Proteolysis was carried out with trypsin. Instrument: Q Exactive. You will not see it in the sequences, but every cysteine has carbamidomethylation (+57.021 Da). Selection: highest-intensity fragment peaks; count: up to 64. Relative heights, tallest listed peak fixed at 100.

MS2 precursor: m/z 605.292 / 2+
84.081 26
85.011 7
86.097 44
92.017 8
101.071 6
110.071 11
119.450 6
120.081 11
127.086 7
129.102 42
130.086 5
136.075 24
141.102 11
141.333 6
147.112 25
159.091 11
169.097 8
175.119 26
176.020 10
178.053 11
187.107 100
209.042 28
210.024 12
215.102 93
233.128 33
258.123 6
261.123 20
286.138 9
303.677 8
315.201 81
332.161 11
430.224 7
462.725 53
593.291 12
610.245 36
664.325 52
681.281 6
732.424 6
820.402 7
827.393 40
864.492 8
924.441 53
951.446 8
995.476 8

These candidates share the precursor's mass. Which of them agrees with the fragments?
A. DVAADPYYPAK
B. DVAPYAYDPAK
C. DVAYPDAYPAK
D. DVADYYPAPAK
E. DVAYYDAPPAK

(B)
Count of matched b and y ions: 7 for A, 11 for B, 8 for C, 7 for D and 7 for E.

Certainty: 0.99
Interpreted peaks: K-NH3 immonium (84.081), y1-H2O+ (129.102), y1-NH3+ (130.086), Y immonium (136.075), internal AP-CO (141.102), y1+ (147.112), internal AP (169.097), a2+ (187.107), b2+ (215.102), internal PY-CO (233.128), internal PY (261.123), b3+ (286.138), y3+ (315.201), internal APY (332.161), y4+ (430.224), y8++ (462.725), y5+ (593.291), internal PYAYD (610.245), y6+ (664.325), y7+ (827.393), y8+ (924.441), y9+ (995.476)